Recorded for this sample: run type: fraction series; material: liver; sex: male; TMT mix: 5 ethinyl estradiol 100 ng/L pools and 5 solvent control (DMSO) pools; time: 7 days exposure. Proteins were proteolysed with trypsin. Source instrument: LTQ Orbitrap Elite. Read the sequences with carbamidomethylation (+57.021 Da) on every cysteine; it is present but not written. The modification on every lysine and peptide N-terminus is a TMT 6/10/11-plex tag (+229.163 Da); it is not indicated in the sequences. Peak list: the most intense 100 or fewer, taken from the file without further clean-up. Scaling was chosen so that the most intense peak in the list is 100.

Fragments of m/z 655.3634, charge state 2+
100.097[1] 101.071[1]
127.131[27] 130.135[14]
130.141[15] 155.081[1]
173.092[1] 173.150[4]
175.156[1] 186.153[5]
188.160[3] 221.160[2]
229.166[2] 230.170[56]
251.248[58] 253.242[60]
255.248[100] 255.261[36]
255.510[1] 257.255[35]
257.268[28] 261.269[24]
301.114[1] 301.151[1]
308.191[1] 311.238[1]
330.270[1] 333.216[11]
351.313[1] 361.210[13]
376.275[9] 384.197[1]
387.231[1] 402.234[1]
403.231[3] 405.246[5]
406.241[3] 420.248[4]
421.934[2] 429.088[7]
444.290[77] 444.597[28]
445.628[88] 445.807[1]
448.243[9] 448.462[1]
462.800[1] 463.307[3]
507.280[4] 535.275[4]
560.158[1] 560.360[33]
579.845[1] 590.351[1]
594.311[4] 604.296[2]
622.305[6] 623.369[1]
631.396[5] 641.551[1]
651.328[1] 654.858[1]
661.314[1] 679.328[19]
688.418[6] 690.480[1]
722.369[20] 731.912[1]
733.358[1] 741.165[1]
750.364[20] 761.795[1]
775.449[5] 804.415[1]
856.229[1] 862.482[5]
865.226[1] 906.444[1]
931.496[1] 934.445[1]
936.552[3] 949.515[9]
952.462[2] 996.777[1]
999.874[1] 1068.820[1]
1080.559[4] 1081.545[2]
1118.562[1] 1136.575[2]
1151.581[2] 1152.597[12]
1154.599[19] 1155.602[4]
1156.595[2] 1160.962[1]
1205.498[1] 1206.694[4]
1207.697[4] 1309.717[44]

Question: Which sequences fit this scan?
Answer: MSSSGAPSK (confidence 0.99)

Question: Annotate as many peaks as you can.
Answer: tag reporter 127.131, tag reporter 130.135, tag reporter 130.141, intact tag 230.170, a1 333.216, b1 361.210, y1 376.275, a2 420.248, b2 448.243, y2 463.307, a3 507.280, b3 535.275, y3 560.360, a4 594.311, b4-18 604.296, b4 622.305, y4 631.396, a5 651.328, b5-18 661.314, b5 679.328, y5 688.418, a6 722.369, b6 750.364, y6 775.449, y7 862.482, y8-18 931.496, b8 934.445, y8 949.515, prec 1309.717

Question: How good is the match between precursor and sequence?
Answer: The m/z calculates to 655.3629, so the error is +0.7 ppm.

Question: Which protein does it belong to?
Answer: Nucleolin (A0A3Q2CX89), residues 443 to 451.